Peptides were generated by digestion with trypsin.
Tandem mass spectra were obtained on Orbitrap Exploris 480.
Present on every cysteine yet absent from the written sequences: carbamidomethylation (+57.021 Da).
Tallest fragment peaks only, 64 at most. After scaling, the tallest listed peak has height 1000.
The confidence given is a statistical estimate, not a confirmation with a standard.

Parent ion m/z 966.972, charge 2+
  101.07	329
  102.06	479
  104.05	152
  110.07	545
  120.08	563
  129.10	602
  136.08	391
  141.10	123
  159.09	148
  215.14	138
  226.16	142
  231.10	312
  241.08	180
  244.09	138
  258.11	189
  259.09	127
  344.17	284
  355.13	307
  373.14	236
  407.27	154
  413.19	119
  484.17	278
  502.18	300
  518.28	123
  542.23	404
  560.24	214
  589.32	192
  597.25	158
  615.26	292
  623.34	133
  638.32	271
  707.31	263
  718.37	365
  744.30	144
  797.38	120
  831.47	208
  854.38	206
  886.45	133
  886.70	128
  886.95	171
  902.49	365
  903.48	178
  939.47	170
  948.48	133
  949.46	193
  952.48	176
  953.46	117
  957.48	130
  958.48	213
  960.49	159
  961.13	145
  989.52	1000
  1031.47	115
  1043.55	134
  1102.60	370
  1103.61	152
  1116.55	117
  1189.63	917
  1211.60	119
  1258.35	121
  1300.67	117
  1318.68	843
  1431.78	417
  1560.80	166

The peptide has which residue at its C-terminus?
It is lysine (K).

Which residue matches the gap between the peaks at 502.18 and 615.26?
Between the peaks lies a gap of 113.08, matching leucine or isoleucine (L/I), for which the residue mass is 113.08.

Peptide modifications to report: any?
No modifications to list.

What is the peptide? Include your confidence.
EDQELESLSAIEAELEK
Chance of being right: 0.99
Alternative assignments: none found

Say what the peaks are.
[(518.28, "y4"), (589.32, "y5"), (718.37, "y6"), (902.49, "y8"), (989.52, "y9"), (1102.60, "y10"), (1189.63, "y11"), (1318.68, "y12"), (1431.78, "y13"), (1560.80, "y14"), (373.14, "b3"), (502.18, "b4"), (615.26, "b5"), (744.30, "b6"), (1031.47, "b9"), (129.10, "y1-H2O"), (1300.67, "y12-H2O"), (355.13, "b3-H2O"), (484.17, "b4-H2O"), (597.25, "b5-H2O"), (102.06, "a1"), (244.09, "int DQ"), (258.11, "int QE"), (101.07, "immonium Q")]

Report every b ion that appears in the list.
b3, b4, b5, b6 and b9.

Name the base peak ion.
The peak at m/z 989.52 is y9: the last 9 residues (SAIEAELEK), charge 1+.